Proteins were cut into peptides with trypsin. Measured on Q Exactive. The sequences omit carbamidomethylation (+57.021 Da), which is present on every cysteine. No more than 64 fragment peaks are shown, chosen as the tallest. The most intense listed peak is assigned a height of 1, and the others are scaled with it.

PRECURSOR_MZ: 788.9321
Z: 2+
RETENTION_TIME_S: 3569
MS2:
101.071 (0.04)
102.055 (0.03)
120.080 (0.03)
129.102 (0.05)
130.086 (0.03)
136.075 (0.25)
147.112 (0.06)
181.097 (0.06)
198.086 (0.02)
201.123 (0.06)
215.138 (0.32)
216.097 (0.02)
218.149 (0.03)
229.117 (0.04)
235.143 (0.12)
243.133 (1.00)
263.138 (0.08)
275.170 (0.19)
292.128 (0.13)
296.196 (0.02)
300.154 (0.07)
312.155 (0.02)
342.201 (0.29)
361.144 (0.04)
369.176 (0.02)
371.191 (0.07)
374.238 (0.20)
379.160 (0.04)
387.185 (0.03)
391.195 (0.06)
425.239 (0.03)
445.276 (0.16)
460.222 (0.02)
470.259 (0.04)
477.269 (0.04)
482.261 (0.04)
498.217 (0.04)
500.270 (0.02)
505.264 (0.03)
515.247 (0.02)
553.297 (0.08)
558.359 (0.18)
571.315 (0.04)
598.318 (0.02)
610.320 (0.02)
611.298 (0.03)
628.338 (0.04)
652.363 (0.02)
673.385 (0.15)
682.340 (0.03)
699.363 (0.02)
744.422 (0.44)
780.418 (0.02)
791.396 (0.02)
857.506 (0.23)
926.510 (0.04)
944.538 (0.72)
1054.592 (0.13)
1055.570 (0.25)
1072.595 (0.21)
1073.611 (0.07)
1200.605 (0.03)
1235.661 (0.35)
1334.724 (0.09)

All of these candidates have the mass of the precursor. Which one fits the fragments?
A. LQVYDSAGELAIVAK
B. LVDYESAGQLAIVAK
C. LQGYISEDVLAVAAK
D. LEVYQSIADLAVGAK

D fits best. Matched b and y ions stand at 2 for A, 2 for B, 3 for C and 16 for D.

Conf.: 0.99
Peak assignments:
mz,ion
147.112,y1+
218.149,y2+
275.170,y3+
374.238,y4+
445.276,y5+
558.359,y6+
673.385,y7+
744.422,y8+
857.506,y9+
944.538,y10+
1072.595,y11+
1235.661,y12+
1334.724,y13+
243.133,b2+
342.201,b3+
505.264,b4+
129.102,y1-H2O+
130.086,y1-NH3+
201.123,y2-NH3+
1054.592,y11-H2O+
1055.570,y11-NH3+
215.138,a2+
477.269,a4+
780.418,precursor-NH3++
198.086,int QS-H2O
216.097,int QS
229.117,int EV
235.143,int VY-CO
263.138,int VY
292.128,int YQ
300.154,int IAD
371.191,int ADLA
379.160,int YQS
387.185,int SIAD
391.195,int VYQ
101.071,imm Q
102.055,imm E
136.075,imm Y